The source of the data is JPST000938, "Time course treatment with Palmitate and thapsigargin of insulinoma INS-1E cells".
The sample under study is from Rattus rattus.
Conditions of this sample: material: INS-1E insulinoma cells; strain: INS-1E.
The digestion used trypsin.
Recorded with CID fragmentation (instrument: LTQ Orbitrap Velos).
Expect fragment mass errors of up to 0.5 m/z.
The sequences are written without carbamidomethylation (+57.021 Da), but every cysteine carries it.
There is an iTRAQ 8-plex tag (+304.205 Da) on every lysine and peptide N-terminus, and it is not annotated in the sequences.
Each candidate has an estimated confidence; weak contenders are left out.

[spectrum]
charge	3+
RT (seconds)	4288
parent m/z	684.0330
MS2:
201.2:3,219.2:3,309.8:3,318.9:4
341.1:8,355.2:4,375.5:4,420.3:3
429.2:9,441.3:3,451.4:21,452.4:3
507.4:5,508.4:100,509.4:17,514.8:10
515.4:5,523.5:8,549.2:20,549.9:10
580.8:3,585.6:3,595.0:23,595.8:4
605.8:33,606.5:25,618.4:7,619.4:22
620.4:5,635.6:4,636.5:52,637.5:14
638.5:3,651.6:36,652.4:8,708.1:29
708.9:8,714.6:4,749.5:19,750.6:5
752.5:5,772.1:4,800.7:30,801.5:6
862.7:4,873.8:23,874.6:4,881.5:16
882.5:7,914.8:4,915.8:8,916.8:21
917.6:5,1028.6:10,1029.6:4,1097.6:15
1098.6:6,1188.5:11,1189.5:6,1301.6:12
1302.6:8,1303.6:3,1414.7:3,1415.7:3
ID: DGQFEFCLLQGK
How sure: 99%
Mods: only the fixed ones | Calculated mass: 2049.0815 Da | Error: -2.1 ppm | Explained intensity: 66% | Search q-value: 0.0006 | Observed mass: 2049.077 Da | Order taken from the database: G2-F4
Labelled peaks:
318.9 → y3++
375.5 → y4++
420.3 → b1
451.4 → y1
452.4 → y1 13C
508.4 → y2
509.4 → y2 13C
514.8 → b6++
585.6 → y7++
595.0 → b7++
618.4 → y3-H2O
619.4 → y3-NH3
620.4 → y3-NH3 13C
636.5 → y3
637.5 → y3 13C
651.6 → b8++
708.1 → b9++
714.6 → y9-H2O++
749.5 → y4
750.6 → y4 13C
752.5 → b4
772.1 → b10++
800.7 → b11++
862.7 → y5
881.5 → b5
882.5 → b5 13C
1028.6 → b6
1029.6 → b6 13C
1188.5 → b7
1189.5 → b7 13C
1301.6 → b8
1302.6 → b8 13C
1414.7 → b9
1415.7 → b9 13C